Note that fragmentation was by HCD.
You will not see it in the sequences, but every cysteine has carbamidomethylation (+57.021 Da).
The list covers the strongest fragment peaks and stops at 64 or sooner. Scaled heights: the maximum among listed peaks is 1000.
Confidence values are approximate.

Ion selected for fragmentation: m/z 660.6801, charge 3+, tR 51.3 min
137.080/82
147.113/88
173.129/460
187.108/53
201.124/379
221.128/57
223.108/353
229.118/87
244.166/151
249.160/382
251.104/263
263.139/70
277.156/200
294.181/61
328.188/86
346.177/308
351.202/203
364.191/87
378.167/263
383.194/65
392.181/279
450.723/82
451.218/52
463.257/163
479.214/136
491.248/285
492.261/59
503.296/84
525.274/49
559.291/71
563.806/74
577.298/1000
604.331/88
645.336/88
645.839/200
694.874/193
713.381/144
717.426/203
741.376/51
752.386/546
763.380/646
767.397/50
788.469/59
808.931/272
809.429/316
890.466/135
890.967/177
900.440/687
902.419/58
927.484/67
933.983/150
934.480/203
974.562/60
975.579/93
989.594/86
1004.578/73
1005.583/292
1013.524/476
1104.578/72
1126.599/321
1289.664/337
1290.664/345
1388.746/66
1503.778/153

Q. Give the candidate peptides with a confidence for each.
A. LSYLDVYLIHWPQ[Deamidated]GFK
Confidence in the match: 0.99

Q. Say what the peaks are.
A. y5 577.298; y7 900.440; y6 763.380; y12++ 752.386; y8 1013.524; a2 173.129; b2 201.124; SY-CO internal 223.108; y10 isotope 1290.664; y10 1289.664; y9 1126.599; y13++ isotope 809.429; b3-H2O 346.177; YLDV internal 491.248; YLD internal 392.181; y13++ 808.931; SY internal 251.104; DVY internal 378.167; y3 351.202; y15++ isotope 934.480; y2-NH3 277.156; y11++ 694.874; y14++ isotope 890.967; y12 1503.778; y15++ 933.983; SYLD internal 479.214; y14++ 890.466; y10++ 645.336; y1 147.113; LD internal 229.118; b3 364.191; LDV internal 328.188; y7++ 450.723; y9++ 563.806; VY internal 263.139; y11 1388.746; y2 294.181

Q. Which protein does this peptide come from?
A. Aldo-keto reductase family 1 member B10 (AKR1B10, O60218), residues 102 to 117; it is shared, with other genes numbering 1.

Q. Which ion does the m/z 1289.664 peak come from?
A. m/z 1289.664 corresponds to y10, i.e. the last 10 residues (YLIHWPQGFK), charge 1+.

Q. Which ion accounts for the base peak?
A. For m/z 577.298, the assignment is y5: the last 5 residues (PQGFK), charge 1+.